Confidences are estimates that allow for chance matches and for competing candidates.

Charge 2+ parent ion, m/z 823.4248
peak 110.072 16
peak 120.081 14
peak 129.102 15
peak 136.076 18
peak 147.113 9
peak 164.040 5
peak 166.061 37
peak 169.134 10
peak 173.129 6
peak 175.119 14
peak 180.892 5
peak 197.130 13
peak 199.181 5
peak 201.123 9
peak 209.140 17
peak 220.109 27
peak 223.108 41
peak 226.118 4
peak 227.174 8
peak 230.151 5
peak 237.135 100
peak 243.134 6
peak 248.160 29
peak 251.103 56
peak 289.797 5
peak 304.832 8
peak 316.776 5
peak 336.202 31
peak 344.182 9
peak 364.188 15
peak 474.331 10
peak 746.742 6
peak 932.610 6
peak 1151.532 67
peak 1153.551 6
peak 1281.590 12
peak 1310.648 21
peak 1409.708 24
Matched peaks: y1 (147.113); y2 (248.160); y4 (474.331); y12 (1310.648); y13 (1409.708); b2 (237.135); b3 (336.202); y1-H2O (129.102); y2-H2O (230.151); a2 (209.140); LI-CO internal (199.181); LI internal (227.174); imm H (110.072); imm Y (136.076)
Possible identities: {"VHVGDSDALDYLITK": "90%"}
Formula: C73H116N18O25; Error: -0.5 ppm; Explained intensity: 45%; Species: Bacillus subtilis

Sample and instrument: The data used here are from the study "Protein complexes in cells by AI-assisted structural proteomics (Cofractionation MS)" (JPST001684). The analysed material came from Bacillus subtilis subsp. subtilis str. 168. Experimental condition: strain: 168. The peptides result from digestion with trypsin. The spectra were recorded on Q Exactive.